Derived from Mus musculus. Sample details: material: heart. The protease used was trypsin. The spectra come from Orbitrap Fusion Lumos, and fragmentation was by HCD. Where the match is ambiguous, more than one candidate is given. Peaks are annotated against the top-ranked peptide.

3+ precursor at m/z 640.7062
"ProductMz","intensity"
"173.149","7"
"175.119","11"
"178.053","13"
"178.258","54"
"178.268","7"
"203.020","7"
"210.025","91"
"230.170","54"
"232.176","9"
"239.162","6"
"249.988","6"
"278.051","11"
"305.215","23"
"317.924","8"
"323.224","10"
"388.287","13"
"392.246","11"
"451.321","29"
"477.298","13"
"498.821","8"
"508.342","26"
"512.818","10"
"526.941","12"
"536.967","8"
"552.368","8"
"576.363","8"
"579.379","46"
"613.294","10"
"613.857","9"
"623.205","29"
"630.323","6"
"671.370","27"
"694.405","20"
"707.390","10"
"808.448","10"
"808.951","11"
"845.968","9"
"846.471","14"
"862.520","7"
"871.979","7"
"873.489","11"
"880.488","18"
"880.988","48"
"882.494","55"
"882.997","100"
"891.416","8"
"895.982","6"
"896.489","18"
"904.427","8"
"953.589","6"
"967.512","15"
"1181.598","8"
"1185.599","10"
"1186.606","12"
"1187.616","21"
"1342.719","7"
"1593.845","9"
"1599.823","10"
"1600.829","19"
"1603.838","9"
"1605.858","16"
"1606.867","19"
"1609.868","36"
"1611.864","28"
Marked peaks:
* 451.321 = y1 +K[+304.2071]
* 508.342 = y2 +G
* 579.379 = y3 +A
* 694.405 = y4 +D
* 896.489 = y5 +W[+15.9949]
* 967.512 = y6 +A
* 392.246 = b1 +[+304.2071]-S
* 953.589 = b3 +K[+304.2071]E
* 477.298 = b3 2+
* 512.818 = b4 2+ +A
* 613.857 = b5 2+ +W[+15.9949]
* 671.370 = b6 2+ +D
* 305.215 = whole tag
Putative peptide: [+304.2071]-SK[+304.2071]EAW[+15.9949]DAGK[+304.2071] (90%)
Molecular formula: C67[13C]21H141N15[15N]6O25; Calculated monoisotopic mass: 1919.0934 Da; Explained intensity: 21%; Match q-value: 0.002; Measured neutral mass: 1919.097 Da; Residues the ladder does not order: K2-E3